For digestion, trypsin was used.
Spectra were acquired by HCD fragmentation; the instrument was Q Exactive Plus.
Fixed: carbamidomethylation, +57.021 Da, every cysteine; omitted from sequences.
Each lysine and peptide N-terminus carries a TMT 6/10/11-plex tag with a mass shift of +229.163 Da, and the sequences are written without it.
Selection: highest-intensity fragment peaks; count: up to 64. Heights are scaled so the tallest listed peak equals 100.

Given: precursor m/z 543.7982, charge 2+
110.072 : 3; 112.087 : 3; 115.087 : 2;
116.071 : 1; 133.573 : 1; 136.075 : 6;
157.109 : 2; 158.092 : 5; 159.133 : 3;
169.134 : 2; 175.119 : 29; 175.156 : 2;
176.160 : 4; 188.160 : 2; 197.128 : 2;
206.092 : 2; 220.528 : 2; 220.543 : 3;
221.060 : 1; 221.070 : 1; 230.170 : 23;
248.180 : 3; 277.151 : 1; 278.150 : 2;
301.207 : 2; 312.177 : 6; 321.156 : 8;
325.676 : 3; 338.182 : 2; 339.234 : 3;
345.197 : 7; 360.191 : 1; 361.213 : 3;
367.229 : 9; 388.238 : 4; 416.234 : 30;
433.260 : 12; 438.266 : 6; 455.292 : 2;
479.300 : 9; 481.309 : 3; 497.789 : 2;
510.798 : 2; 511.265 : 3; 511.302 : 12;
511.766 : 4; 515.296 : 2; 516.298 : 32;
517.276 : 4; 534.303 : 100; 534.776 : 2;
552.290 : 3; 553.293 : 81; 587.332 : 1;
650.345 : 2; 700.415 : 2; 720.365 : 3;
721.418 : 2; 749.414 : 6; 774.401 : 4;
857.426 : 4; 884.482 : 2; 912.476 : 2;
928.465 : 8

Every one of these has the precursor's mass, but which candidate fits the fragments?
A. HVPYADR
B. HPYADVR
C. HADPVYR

Answer: C
Number of matched b and y ions: 4 for A, 4 for B and 11 for C.

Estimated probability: 0.99
Peaks accounted for:
175.119	y1
338.182	y2
534.303	y4
720.365	y6
367.229	b1
438.266	b2
553.293	b3
650.345	b4
325.676	b4^2
749.414	b5
912.476	b6
157.109	y1-H2O
158.092	y1-NH3
321.156	y2-NH3
517.276	y4-NH3
339.234	a1
721.418	a5
884.482	a6
169.134	int PV-CO
197.128	int PV
360.191	int PVY
110.072	H immonium
112.087	R-NH3 immonium
136.075	Y immonium
230.170	whole tag